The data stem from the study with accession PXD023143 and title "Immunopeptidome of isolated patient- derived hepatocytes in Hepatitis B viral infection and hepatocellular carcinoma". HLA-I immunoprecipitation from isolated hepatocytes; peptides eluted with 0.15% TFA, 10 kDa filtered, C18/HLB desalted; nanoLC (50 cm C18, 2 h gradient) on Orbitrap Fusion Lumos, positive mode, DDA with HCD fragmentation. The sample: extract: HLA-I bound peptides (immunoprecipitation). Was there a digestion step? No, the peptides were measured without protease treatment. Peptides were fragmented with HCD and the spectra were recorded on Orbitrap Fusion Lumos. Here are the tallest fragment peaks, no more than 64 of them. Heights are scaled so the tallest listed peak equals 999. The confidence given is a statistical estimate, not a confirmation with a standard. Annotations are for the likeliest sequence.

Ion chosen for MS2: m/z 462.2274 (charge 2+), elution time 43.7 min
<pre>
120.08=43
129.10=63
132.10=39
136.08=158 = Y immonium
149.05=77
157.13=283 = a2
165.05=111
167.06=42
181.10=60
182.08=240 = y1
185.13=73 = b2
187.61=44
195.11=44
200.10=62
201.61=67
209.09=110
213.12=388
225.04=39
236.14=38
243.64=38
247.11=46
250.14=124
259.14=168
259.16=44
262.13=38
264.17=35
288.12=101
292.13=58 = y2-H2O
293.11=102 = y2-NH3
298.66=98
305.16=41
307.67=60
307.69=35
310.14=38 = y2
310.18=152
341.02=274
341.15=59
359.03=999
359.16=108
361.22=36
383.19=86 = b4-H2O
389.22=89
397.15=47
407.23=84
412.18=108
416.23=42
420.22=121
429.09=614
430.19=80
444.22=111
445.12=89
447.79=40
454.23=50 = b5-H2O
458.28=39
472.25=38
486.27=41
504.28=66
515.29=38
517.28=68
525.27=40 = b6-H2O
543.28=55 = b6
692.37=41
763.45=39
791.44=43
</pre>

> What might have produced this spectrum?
{"AISEAAAQY": 0.99}

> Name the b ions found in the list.
b2 and b6.

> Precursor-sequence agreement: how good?
The calculated m/z comes out at 462.2271, for an error of +0.7 ppm.